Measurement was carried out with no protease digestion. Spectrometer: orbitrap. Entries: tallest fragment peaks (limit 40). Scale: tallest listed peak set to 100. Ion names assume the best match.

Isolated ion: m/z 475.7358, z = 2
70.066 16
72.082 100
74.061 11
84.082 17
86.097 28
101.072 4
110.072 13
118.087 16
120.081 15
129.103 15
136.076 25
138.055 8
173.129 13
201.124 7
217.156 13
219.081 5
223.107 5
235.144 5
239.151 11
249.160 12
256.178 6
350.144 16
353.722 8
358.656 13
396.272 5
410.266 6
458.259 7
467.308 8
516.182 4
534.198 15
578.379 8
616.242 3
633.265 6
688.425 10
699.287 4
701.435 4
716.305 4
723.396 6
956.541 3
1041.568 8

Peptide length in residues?
Residues: 9.

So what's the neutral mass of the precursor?
Using (m/z − 1.00728) × 2, the mass is 949.457 Da.

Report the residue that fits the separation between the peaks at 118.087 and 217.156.
Gap 99.069: valine (V), residue mass 99.068.

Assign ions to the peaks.
V immonium	72.082
T immonium	74.061
y1	118.087
y2	217.156
b2	219.081
b5	534.198
b6-NH3	616.242
b6	633.265
b7-H2O	716.305

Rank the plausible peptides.
* AM(ox)NSNVTVV: 99%

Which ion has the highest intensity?
The peak at m/z 72.082 comes from V immonium, that is, the immonium ion of valine.